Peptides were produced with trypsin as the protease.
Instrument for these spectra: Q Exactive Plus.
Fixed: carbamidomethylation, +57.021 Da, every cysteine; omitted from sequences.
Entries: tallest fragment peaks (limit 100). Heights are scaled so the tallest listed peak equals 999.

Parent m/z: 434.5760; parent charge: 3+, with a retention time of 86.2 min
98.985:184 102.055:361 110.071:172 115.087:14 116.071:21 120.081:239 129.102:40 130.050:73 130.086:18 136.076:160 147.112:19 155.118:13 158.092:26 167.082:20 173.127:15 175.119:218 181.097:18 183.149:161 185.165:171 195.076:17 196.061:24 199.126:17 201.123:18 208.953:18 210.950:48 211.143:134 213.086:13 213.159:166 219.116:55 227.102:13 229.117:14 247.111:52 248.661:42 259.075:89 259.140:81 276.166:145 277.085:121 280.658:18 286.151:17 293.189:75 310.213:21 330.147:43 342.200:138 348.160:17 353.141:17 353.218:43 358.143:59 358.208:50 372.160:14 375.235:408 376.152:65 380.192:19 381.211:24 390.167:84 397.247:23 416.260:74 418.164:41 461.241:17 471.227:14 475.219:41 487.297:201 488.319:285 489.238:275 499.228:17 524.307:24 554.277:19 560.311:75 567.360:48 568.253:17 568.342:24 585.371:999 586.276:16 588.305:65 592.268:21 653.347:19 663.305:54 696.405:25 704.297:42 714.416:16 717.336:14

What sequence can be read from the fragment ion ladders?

The 3+ precursor at m/z 434.5760 corresponds to a neutral mass of 1300.706 Da.

The y series is read from the C-terminus and starts from water plus a proton (19.018):
y1 175.119: +156.101 = R
y2 276.166: +101.047 = T
y3 375.235: +99.069 = V
y4 488.319: +113.084 = L/I
y5 585.371: +97.052 = P
y6 714.416: +129.045 = E
Intact peptide (MH+) less the final y ion: 587.30 = a gap, left open

Start at 1.007 (a proton) and follow the b series from the N-terminus:
b2 213.159: +212.152 = a gap that may be L/I + V (this step gives no order)
b3 342.200: +129.041 = E
b4 489.238: +147.038 = M(+15.99)
b5 588.305: +99.067 = V

That gives (212.152 Da)EM(ox)VEPLVTR; these steps do not settle the rest. Each L may be isoleucine.

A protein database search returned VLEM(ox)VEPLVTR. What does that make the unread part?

VL accounts for the 212.152 gap (calc. 212.152).
Whole peptide: calculated 1300.706 Da, measured 1300.706.

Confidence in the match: 99%
Fragment annotation: y1 175.12 | y2 276.17 | y3 375.24 | y4 488.32 | y5 585.37 | y5^2 293.19 | y6 714.42 | b2 213.16 | b3 342.20 | b4 489.24 | b5 588.31 | y1-17 158.09 | y2-17 259.14 | y3-17 358.21 | y5-18 567.36 | y5-17 568.34 | y6-18 696.41 | b4-18 471.23 | b5-64 524.31 | b6-64 653.35 | a2 185.17 | a4 461.24 | a5 560.31 | VT-28 internal 173.13 | PL-28 internal 183.15 | VT internal 201.12 | PL internal 211.14 | M(ox)V-28 internal 219.12 | EP internal 227.10 | VE internal 229.12 | M(ox)V internal 247.11 | EM(ox)-18 internal 259.08 | EM(ox) internal 277.09 | PLV internal 310.21 | EM(ox)V-18 internal 358.14 | LEM(ox)-18 internal 372.16 | EM(ox)V internal 376.15 | LEM(ox) internal 390.17 | imm. E 102.06